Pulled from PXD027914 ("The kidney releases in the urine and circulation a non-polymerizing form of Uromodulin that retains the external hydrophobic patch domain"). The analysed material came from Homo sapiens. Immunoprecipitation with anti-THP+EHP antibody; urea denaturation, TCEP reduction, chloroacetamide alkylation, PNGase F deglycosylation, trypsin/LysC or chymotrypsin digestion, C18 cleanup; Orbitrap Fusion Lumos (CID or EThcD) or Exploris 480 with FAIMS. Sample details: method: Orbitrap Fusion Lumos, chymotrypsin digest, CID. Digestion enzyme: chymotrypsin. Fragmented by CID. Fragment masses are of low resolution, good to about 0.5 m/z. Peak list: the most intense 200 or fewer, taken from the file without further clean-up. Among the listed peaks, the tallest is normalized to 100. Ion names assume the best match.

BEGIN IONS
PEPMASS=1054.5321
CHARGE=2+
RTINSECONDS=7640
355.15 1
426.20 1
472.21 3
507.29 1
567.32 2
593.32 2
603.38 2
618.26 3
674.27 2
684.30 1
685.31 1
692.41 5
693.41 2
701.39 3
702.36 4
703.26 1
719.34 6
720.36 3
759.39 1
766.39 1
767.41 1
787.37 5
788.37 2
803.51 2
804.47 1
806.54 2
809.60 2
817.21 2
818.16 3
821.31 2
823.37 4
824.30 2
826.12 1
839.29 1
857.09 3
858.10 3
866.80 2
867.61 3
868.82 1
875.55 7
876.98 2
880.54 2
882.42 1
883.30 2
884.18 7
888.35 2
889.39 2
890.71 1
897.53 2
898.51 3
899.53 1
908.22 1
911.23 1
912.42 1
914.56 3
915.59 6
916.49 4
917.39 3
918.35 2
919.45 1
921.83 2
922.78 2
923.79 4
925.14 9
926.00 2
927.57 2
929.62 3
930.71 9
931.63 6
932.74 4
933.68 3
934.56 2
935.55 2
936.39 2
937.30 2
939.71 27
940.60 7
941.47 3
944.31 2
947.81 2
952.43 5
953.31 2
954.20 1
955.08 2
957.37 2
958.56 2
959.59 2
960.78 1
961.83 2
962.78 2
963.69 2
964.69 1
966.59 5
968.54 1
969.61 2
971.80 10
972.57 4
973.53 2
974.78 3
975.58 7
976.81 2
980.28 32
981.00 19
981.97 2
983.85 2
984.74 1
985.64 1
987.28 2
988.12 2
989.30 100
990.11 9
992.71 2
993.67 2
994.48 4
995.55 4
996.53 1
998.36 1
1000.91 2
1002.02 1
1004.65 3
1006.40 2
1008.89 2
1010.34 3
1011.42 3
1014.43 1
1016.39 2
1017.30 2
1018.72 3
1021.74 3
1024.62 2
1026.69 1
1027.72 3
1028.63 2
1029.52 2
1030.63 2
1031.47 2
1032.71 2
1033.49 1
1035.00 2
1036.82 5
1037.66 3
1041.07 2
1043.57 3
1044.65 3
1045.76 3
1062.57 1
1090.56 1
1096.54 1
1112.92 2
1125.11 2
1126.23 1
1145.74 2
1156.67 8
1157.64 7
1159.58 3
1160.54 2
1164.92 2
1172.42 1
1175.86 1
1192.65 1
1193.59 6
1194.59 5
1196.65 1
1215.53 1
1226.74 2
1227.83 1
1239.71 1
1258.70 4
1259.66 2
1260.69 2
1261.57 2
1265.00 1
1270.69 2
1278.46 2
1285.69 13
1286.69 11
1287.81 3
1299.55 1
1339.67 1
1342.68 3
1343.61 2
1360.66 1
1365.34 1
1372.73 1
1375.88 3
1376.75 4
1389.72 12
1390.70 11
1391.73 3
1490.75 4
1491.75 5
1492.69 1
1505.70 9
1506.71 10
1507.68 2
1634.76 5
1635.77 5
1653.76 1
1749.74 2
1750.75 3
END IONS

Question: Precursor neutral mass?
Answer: The expression (m/z − 1.00728) × 2 evaluates to 2107.050 Da.

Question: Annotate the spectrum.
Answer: 823.37 is y7, 952.43 is y8, 1193.59 is y10, 1389.72 is y12, 1490.75 is y13, 618.26 is b5, 719.34 is b6, 915.59 is b8, 1043.57 is b9, 1156.67 is b10, 1285.69 is b11, 1342.68 is b12, 1505.70 is b13, 1634.76 is b14, 939.71 is b16++, 989.30 is b17++, 701.39 is b6-H2O, 702.36 is b6-NH3, 897.53 is b8-H2O, 898.51 is b8-NH3, 980.28 is b17-H2O++, 703.26 is b6-NH3 isotope, 720.36 is b6 isotope, 824.30 is y7 isotope, 899.53 is b8-NH3 isotope, 953.31 is y8 isotope, 1157.64 is b10 isotope, 1286.69 is b11 isotope, 1343.61 is b12 isotope, 1390.70 is y12 isotope, 1491.75 is y13 isotope, 1506.71 is b13 isotope, 1635.77 is b14 isotope

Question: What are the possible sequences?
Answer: NLDQFTPVKIEGYEDQVL [near certain]

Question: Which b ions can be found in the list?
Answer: b5, b6, b8, b9, b10, b11, b12, b13, b14, b16 and b17.